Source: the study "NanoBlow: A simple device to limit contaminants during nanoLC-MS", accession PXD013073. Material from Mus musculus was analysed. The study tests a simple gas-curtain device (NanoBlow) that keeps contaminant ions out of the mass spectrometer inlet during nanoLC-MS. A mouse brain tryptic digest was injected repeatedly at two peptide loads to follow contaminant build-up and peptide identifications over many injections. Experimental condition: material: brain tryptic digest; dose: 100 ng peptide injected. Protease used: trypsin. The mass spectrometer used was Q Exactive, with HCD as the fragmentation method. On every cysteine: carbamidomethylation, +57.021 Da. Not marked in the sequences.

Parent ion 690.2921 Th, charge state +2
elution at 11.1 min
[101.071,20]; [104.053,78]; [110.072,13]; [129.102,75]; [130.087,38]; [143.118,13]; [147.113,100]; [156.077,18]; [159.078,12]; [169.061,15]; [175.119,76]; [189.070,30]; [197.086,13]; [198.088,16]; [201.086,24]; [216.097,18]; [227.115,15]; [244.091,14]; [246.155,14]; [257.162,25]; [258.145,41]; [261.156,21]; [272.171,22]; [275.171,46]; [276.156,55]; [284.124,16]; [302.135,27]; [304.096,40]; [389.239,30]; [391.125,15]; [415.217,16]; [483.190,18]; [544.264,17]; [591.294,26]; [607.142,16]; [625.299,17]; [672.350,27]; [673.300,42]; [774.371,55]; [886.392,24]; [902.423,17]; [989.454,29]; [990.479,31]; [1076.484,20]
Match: MGDSSQGDNNVQK
Certainty: 90%
Calculated monoisotopic mass: 1378.5783 Da | Precursor mass error: -6.3 ppm | Explained intensity: 48% | Cleavages seen: 7 of 12 | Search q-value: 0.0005 | Protein match: Ubiquitin-protein ligase E3A (Ube3a, O08759) | Species: Mus musculus | Residues the ladder does not order: M1-G2, G7-V11
Fragment ions: 101.071: imm Q, 104.053: imm M, 129.102: y1-H2O, 130.087: y1-NH3, 147.113: y1, 189.070: b2, 257.162: y2-H2O, 258.145: y2-NH3, 275.171: y2, 304.096: b3, 391.125: b4, 774.371: y7, 902.423: y8, 989.454: y9, 1076.484: y10